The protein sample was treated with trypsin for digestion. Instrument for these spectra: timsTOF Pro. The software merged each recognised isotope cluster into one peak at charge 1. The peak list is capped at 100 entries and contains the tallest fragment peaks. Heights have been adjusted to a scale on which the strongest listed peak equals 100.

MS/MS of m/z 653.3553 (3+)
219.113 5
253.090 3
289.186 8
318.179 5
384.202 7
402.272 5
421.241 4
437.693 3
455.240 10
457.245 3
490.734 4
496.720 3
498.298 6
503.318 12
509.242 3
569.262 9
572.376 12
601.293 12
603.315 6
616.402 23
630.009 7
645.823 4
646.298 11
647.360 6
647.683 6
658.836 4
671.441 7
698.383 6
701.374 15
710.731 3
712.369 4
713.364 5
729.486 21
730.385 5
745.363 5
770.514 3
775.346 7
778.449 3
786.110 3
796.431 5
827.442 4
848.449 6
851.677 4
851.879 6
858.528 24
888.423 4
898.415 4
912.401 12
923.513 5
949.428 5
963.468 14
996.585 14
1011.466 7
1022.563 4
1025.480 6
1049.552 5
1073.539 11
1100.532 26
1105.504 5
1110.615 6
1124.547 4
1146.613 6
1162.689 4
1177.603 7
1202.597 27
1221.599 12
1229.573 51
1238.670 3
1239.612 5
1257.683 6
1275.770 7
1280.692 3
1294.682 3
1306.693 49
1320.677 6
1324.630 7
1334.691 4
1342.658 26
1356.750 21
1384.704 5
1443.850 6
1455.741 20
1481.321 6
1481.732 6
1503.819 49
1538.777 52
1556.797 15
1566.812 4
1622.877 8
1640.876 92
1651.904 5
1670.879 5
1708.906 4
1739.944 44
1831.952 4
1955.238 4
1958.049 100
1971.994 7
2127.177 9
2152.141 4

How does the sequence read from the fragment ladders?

A neutral mass of 1957.044 Da follows from the precursor at m/z 653.3553 with charge 3+.

With water plus a proton (19.018) as the starting point, the y ladder from the C-terminus reads:
y? 289.186: +270.168 = a gap of unknown composition
y? 402.272: +113.086 = L/I
y? 503.318: +101.046 = T
y? 616.402: +113.084 = L/I
y? 729.486: +113.084 = L/I
y? 858.528: +129.042 = E
y? 1110.615: +252.087 = maybe D + H; order not shown
y? 1257.683: +147.068 = F
y? 1356.750: +99.067 = V
y? 1503.819: +147.069 = F
y? 1640.876: +137.057 = H
y? 1739.944: +99.068 = V
Last y ion to whole peptide (MH+): 218.11 = maybe A + F; order not shown

Reading from the N-terminal end, the b series starts at a proton (1.007):
b2 219.113: +218.106 = maybe A + F; order not shown
b3 318.179: +99.066 = V
b4 455.240: +137.061 = H
b6 701.374: +246.134 = maybe F + V; order not shown
b7 848.449: +147.075 = F
b8 963.468: +115.019 = D
b9 1100.532: +137.064 = H
b10 1229.573: +129.041 = E
b11 1342.658: +113.085 = L/I
b12 1455.741: +113.083 = L/I
b13 1556.797: +101.056 = T

Together the steps give [218.106]VHFVFDHELLTL[270.168], with each open stretch written as its mass. L = Leu or Ile.

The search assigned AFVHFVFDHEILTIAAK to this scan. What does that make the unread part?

218.106 Da is AF, whose residues add up to 218.106.
270.168 Da is AAK, whose residues add up to 270.169.
The peptide's calculated mass is 1957.046 Da.

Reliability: 99%
Identified fragments: y3 = 289.186, y4 = 402.272, y5 = 503.318, y6 = 616.402, y7 = 729.486, y8 = 858.528, y9++ = 498.298, y10 = 1110.615, y11 = 1257.683, y12 = 1356.750, y13 = 1503.819, y14 = 1640.876, y15 = 1739.944, b2 = 219.113, b3 = 318.179, b4 = 455.240, b6 = 701.374, b7 = 848.449, b8 = 963.468, b9 = 1100.532, b10 = 1229.573, b11 = 1342.658, b12 = 1455.741, b13 = 1556.797, y14-H2O = 1622.877, b13-H2O = 1538.777, precursor-NH3+++ = 647.683, precursor = 1958.049, FVH internal = 384.202, FVFD internal = 509.242